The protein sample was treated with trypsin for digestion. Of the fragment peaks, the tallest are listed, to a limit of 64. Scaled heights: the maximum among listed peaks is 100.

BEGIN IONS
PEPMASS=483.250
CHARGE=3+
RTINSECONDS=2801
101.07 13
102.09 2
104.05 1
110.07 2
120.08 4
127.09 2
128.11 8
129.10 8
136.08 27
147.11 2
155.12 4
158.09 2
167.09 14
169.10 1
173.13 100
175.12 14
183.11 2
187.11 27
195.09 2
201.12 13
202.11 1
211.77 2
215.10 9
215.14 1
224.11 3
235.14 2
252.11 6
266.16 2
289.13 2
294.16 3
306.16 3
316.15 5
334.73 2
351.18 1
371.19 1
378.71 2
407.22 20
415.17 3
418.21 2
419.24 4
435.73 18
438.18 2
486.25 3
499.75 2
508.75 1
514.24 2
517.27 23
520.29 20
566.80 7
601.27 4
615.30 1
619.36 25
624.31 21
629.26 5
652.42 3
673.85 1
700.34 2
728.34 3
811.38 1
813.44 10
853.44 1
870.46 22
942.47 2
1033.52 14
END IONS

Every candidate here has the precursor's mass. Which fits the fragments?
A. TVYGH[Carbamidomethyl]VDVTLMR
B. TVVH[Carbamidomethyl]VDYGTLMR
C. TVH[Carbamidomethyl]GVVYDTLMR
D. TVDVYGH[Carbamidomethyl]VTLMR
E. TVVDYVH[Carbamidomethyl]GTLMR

Choice D, TVDVYGH[Carbamidomethyl]VTLMR. b and y ions matched to peaks: 9 for A, 7 for B, 8 for C, 16 for D and 11 for E.

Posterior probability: 0.90
Interpreted peaks: 175.12 = y1+, 306.16 = y2+, 419.24 = y3+, 520.29 = y4+, 619.36 = y5+, 813.44 = y6+, 407.22 = y6++, 870.46 = y7+, 435.73 = y7++, 1033.52 = y8+, 517.27 = y8++, 566.80 = y9++, 624.31 = y10++, 673.85 = y11++, 201.12 = b2+, 316.15 = b3+, 158.09 = y1-NH3+, 289.13 = y2-NH3+, 853.44 = y7-NH3+, 508.75 = y8-NH3++, 183.11 = b2-H2O+, 811.38 = b7-H2O+, 173.13 = a2+, 187.11 = internal-VD-CO, 215.10 = internal-VD, 215.14 = internal-TL, 224.11 = internal-GH[Carbamidomethyl]-CO, 252.11 = internal-GH[Carbamidomethyl], 266.16 = internal-H[Carbamidomethyl]V-CO, 294.16 = internal-H[Carbamidomethyl]V, 351.18 = internal-GH[Carbamidomethyl]V, 415.17 = internal-YGH[Carbamidomethyl], 514.24 = internal-VYGH[Carbamidomethyl], 104.05 = imm(M), 110.07 = imm(H), 136.08 = imm(Y)